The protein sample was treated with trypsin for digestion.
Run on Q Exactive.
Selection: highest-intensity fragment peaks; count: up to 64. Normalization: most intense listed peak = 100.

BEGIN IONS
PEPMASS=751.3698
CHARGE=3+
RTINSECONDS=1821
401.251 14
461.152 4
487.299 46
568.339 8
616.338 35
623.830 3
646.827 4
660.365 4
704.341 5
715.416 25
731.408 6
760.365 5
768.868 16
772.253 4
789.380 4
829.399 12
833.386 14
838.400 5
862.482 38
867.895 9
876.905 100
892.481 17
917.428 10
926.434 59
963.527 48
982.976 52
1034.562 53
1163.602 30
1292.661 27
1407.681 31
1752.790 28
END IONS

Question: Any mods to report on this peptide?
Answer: No.

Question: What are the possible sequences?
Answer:
1. TSVLVSEEDEEATFVEPSKR - 0.99

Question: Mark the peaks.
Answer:
- 487.30: y4+
- 616.34: y5+
- 715.42: y6+
- 862.48: y7+
- 963.53: y8+
- 1034.56: y9+
- 1163.60: y10+
- 1292.66: y11+
- 646.83: y11++
- 1407.68: y12+
- 704.34: y12++
- 768.87: y13++
- 833.39: y14++
- 1752.79: y15+
- 876.91: y15++
- 926.43: y16++
- 982.98: y17++
- 867.90: y15-H2O++
- 917.43: y16-H2O++
- 461.15: internal SEED

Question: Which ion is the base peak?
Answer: At m/z 876.905: y15++, corresponding to the last 15 residues (SEEDEEATFVEPSKR), charge 2+.

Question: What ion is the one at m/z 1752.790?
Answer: That peak, m/z 1752.790, is y15+: the last 15 residues (SEEDEEATFVEPSKR), charge 1+.

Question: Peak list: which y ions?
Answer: y4, y5, y6, y7, y8, y9, y10, y11, y12, y13, y14, y15, y16 and y17.

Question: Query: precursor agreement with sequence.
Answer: From the calculated m/z, 751.3691, an error of +0.9 ppm follows.